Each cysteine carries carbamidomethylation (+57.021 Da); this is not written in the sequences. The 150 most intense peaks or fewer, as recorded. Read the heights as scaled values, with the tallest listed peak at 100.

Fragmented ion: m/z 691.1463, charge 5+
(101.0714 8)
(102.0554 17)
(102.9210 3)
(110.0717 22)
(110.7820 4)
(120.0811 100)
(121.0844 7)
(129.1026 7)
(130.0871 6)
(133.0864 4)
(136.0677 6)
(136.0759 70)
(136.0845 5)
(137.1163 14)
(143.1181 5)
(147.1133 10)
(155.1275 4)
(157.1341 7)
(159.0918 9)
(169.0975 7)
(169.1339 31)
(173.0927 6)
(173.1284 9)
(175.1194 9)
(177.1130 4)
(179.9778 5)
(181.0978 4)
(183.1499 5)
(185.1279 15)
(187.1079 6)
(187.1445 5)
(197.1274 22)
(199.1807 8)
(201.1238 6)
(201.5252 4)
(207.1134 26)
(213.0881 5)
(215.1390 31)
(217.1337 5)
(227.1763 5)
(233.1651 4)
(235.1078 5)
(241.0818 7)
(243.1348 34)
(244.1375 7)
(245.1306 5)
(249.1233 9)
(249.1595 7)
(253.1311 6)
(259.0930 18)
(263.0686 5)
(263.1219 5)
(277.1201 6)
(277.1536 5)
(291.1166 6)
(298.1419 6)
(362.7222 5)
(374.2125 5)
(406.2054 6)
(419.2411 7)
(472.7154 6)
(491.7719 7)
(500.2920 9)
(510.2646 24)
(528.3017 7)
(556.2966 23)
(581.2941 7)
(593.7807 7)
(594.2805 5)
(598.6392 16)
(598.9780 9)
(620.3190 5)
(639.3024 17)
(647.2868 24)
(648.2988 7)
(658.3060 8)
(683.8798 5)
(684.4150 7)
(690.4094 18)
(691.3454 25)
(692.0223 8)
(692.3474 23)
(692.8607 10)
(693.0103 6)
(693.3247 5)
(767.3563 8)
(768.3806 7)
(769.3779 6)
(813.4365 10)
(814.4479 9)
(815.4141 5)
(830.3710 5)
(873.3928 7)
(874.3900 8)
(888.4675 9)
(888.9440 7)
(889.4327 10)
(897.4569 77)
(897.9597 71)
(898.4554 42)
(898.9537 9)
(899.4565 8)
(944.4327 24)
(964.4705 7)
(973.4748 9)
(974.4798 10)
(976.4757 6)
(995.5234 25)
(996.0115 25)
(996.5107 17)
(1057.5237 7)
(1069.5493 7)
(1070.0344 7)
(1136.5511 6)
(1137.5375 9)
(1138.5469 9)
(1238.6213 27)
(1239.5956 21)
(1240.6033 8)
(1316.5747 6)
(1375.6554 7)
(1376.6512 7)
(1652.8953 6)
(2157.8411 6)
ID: AYFHQPEAIEEFPVPALHHPVFQQESFTR [almost certain, 99%]
Molecular formula: C162H227N41O44
Share of listed intensity explained: 63%
Backbone bonds with an ion: 15 of 28
Source protein: Methylated-DNA--protein-cysteine methyltransferase (MGMT, P16455)
Residues: 68-96
Protein's organism: Homo sapiens
Measured neutral mass: 3450.695 Da
Annotated peaks: 175.12 y1, 510.26 y4, 639.30 y5, 767.36 y6, 1238.62 y10, 1375.66 y11, 897.46 y15(2+), 598.64 y15(3+), 995.52 y17(2+), 235.11 b2, 647.29 b5, 873.39 b7, 944.43 b8, 472.72 b8(2+), 1057.52 b9, 593.78 b10(2+), 658.31 b11(2+), 693.01 b18(3+), 406.21 y3-NH3, 888.47 y15-H2O(2+), 888.94 y15-NH3(2+), 207.11 a2, 157.13 internal AI-CO, 169.10 internal PA, 169.13 internal PV-CO, 185.13 internal AI, 197.13 internal PV, 215.14 internal IE-CO, 217.13 internal FP-CO, 241.08 internal EE-H2O, 243.13 internal IE, 245.13 internal FP, 249.12 internal FT, 259.09 internal EE, 277.12 internal EF, 298.14 internal PEA, 419.24 internal PALH, 556.30 internal PALHH, 101.07 immonium Q, 102.06 immonium E, 110.07 immonium H, 120.08 immonium F, 136.08 immonium Y, 121.08 immonium F iso1, 244.14 internal IE iso1, 594.28 b10(2+) iso1, 598.98 y15(3+) iso1, 897.96 y15(2+) iso1, 898.46 y15(2+) iso2, 898.95 y15(2+) iso3, 1376.65 y11 iso1

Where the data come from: The material is from Homo sapiens. Experimental condition: material: prostate tissue (FFPE radical prostatectomy); extract: whole cell protein extract, SAX fractionated; method: Super-SILAC spike-in reference, Q Exactive. Fragmentation type: HCD.